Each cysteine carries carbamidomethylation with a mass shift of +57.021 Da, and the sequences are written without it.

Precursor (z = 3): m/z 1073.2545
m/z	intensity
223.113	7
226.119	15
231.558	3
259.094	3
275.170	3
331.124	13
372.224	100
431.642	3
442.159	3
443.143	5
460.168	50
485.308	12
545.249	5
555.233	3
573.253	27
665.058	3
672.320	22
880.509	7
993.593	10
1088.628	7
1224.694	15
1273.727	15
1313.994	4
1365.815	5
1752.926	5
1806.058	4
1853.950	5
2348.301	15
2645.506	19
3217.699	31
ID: SNEEIVVVGDGRPMGIVTPKDALELILPQK - 0.90
PTMs: none
Formula: C142H241N37O45S
Theoretical neutral mass: 3216.7428 Da
Precursor error: -0.4 ppm
Matched intensity: 75%
Bond coverage: 10 of 29
From protein: Putative inosine-5'-monophosphate dehydrogenase (NVIE_023640, A0A060HJ75)
Precursor neutral mass: 3216.742 Da
Residues the ladder does not order: S1-E3, G9-D10, G11-T18, P19-I26, Q29-K30
Marked peaks: 372.224 is y3, 460.168 is b4, 573.253 is b5, 672.320 is b6, 2645.506 is y25, 226.119 is int(PQ), 2348.301 is y22, 1273.727 is y24++, 331.124 is b3, 485.308 is y4, 1088.628 is y20++, 1853.950 is b18, 443.143 is b4-NH3, 259.094 is int(EE), 275.170 is y2, 442.159 is b4-H2O

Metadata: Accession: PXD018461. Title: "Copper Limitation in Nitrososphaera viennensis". Material from Nitrososphaera viennensis EN76 was analysed. The sample: strain: EN76; material: cells; treatment: copper limitation (TETA chelator); time: 13 days; extract: TRIzol protein extract. enzyme=trypsin. The mass spectrometer was Q Exactive Plus. Charge deconvolution was applied to those fragments whose charge was readable.